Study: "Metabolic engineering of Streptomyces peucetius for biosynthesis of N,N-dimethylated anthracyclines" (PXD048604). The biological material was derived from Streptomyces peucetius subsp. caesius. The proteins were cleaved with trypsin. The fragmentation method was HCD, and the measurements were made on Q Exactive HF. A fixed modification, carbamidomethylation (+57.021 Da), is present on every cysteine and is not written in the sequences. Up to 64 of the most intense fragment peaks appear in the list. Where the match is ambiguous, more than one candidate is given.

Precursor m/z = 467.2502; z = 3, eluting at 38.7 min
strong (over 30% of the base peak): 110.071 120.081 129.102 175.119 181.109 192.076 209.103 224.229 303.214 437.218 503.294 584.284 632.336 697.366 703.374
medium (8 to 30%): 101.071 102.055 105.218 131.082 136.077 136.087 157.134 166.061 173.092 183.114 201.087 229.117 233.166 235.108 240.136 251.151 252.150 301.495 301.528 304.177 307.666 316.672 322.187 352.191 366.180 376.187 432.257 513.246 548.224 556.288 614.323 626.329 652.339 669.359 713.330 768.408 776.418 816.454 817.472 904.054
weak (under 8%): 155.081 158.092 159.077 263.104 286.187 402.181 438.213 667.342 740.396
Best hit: AHLDFLAEAEKR
Certainty: 0.99
Mods: none
Precursor mass error: +2.3 ppm
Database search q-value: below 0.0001
Measured neutral mass: 1398.729 Da
Order not fixed by the main ion series: A1-H2
Labelled peaks: 102.055 is imm(E), 110.071 is imm(H), 120.081 is imm(F), 158.092 is y1-NH3, 173.092 is int AE-CO, 175.119 is y1, 181.109 is a2, 201.087 is int AE, 209.103 is b2, 229.117 is int LD, 235.108 is int DF-CO, 251.151 is int HL, 252.150 is y4++, 263.104 is int DF, 286.187 is y2-NH3, 303.214 is y2, 304.177 is b3-H2O, 307.666 is y5-H2O++, 316.672 is y5++, 322.187 is b3, 352.191 is y6++, 366.180 is int HLD, 376.187 is int LDF, 432.257 is y3, 437.218 is b4, 503.294 is y4, 513.246 is int HLDF, 556.288 is a5, 584.284 is b5, 614.323 is y5-H2O, 632.336 is y5, 697.366 is b6, 703.374 is y6, 768.408 is b7, 816.454 is y7